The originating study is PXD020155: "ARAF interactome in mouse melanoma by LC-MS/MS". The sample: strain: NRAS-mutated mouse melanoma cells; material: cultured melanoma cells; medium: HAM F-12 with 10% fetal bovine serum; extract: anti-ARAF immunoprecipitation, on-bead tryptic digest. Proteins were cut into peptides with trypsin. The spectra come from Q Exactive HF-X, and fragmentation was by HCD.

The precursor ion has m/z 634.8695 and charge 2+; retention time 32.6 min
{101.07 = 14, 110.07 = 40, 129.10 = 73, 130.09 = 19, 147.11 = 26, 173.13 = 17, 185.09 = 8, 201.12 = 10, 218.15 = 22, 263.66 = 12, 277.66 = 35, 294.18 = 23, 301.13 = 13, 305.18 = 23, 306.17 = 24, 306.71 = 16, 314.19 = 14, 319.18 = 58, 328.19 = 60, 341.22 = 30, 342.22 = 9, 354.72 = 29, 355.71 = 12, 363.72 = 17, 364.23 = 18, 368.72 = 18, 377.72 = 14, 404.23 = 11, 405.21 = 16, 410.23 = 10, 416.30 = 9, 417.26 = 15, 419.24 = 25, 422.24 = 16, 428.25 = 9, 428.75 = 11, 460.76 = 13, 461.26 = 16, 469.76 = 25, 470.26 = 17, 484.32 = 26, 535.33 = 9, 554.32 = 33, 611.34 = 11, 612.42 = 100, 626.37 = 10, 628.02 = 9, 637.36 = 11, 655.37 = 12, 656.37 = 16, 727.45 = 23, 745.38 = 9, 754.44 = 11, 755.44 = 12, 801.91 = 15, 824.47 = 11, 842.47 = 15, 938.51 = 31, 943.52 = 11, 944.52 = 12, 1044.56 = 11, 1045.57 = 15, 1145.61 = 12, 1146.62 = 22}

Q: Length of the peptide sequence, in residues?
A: 12 amino acid residues.

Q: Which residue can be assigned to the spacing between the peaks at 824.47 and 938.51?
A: Observed difference: 114.04. Matching residue: asparagine (N). Residue mass: 114.04.

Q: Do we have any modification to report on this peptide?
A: None.

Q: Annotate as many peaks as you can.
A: 147.11 (y(1)), 218.15 (y(2)), 656.37 (b(6)), 824.47 (b(8)), 938.51 (b(9)), 469.76 (b(9)++), 130.09 (y(1)-NH3), 201.12 (y(2)-NH3), 428.25 (y(4)-NH3), 129.10 (a(2))

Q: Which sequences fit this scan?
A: VGIRETPANLAK 99%

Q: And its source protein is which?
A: Phenylalanine--tRNA ligase beta subunit (Farsb, Q9WUA2), residues 318 to 329.

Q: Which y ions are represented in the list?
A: y1 and y2.